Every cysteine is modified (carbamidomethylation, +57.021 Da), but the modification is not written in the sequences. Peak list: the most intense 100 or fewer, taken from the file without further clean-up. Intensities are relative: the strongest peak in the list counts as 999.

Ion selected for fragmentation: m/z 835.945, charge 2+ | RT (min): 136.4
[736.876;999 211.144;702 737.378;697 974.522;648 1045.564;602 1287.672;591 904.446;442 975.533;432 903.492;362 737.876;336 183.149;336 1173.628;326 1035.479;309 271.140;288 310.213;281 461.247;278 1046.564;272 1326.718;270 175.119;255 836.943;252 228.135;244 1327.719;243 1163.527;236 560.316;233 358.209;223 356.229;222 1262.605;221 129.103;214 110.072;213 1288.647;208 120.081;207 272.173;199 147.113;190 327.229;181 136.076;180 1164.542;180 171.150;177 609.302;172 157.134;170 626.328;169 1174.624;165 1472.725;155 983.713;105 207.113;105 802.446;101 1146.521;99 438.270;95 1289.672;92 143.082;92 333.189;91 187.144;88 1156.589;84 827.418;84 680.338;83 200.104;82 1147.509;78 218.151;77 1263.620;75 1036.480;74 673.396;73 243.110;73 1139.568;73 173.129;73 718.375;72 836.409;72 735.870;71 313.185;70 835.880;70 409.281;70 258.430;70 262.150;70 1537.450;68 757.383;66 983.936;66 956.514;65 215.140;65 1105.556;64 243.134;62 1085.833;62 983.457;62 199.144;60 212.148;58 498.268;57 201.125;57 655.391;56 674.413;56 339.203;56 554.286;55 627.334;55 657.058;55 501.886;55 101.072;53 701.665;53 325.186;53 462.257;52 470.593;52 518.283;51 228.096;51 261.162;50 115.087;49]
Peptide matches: {"AAAGLNQAATELVQASR": "99%"}
Modifications: none
Molecular formula: C69H119N23O25
Calculated monoisotopic mass: 1669.8747 Da
Matched intensity: 34%
Species: Homo sapiens
Stretches of unproven order: A3-G4
Annotation: 101.072 [Imm-Q], 115.087 [a_2], 143.082 [b_2], 175.119 [y_1], 200.104 [int(AAG)], 262.150 [y_2], 271.140 [b_4], 313.185 [int(AAGL)], 333.189 [y_3], 461.247 [y_4], 498.268 [b_6], 560.316 [y_5], 609.302 [b_7-NH3], 626.328 [b_7], 627.334 [b_7 M+1], 655.391 [y_6-H2O], 673.396 [y_6], 680.338 [b_8-NH3], 802.446 [y_7], 903.492 [y_8], 956.514 [y_9-H2O], 974.522 [y_9], 975.533 [y_9 M+1], 1045.564 [y_10], 1046.564 [y_10 M+1], 1156.589 [y_11-NH3], 1173.628 [y_11], 1174.624 [y_11 M+1], 1287.672 [y_12]

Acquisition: This one is from Homo sapiens. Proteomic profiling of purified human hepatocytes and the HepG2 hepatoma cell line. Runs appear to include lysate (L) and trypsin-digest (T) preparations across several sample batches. Sample details: method: Q Exactive, LC-MS/MS. Peptides were fragmented with HCD.